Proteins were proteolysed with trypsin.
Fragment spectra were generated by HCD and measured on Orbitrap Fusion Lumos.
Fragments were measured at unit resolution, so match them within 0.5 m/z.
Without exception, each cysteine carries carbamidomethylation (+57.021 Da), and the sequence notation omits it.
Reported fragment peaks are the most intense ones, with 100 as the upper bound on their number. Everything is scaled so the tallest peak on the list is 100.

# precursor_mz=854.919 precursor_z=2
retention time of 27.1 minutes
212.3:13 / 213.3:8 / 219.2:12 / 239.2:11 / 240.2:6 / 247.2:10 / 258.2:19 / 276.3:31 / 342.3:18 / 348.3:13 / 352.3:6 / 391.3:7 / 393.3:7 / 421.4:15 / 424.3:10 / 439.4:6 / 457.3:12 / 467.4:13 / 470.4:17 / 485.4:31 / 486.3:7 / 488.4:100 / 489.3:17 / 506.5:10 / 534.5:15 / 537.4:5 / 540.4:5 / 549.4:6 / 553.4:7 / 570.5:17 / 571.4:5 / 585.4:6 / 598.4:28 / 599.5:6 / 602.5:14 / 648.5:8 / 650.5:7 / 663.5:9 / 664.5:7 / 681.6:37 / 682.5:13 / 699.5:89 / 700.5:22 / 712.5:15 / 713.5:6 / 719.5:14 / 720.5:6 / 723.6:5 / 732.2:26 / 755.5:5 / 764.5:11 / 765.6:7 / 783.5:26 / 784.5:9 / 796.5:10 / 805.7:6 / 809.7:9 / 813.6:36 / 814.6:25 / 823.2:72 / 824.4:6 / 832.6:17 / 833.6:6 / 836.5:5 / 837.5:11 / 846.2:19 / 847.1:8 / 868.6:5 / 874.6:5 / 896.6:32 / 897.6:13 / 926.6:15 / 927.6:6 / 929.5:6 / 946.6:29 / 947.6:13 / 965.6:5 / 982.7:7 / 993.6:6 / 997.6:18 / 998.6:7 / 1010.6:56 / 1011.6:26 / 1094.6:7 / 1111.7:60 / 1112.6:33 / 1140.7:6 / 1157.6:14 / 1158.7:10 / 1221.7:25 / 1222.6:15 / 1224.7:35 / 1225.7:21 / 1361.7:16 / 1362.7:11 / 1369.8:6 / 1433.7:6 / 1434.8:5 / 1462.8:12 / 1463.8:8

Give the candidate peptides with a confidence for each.
* M[+15.9949]VTHINALNPNPDEK: confident

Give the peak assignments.
219.2  a2
247.2  b2
258.2  y2-H2O
276.3  y2
348.3  b3
391.3  y3
457.3  a4
467.4  b4-H2O
470.4  y4-H2O
485.4  b4
486.3  b4+i
488.4  y4
489.3  y4+i
570.5  a5
585.4  y5-NH3
598.4  b5
599.5  b5+i
602.5  y5
681.6  y12²⁺
699.5  y6
700.5  y6+i
712.5  b6
713.5  b6+i
732.2  y13²⁺
755.5  a7
783.5  b7
784.5  b7+i
796.5  y7-NH3
813.6  y7
814.6  y7+i
846.2  precursor-H2O²⁺
868.6  a8
896.6  b8
897.6  b8+i
926.6  y8
927.6  y8+i
982.7  a9
993.6  b9-NH3
997.6  y9
998.6  y9+i
1010.6  b9
1011.6  b9+i
1094.6  y10-NH3
1111.7  y10
1112.6  y10+i
1221.7  b11
1222.6  b11+i
1224.7  y11
1225.7  y11+i
1361.7  y12
1362.7  y12+i
1433.7  b13
1434.8  b13+i
1462.8  y13
1463.8  y13+i

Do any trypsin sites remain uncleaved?
Zero.

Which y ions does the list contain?
y2, y3, y4, y5, y6, y7, y8, y9, y10, y11, y12 and y13.

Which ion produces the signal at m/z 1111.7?
m/z 1111.7: y10, the last 10 residues (NALNPNPDEK), charge 1+.

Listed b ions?
b2, b3, b4, b5, b6, b7, b8, b9, b11 and b13.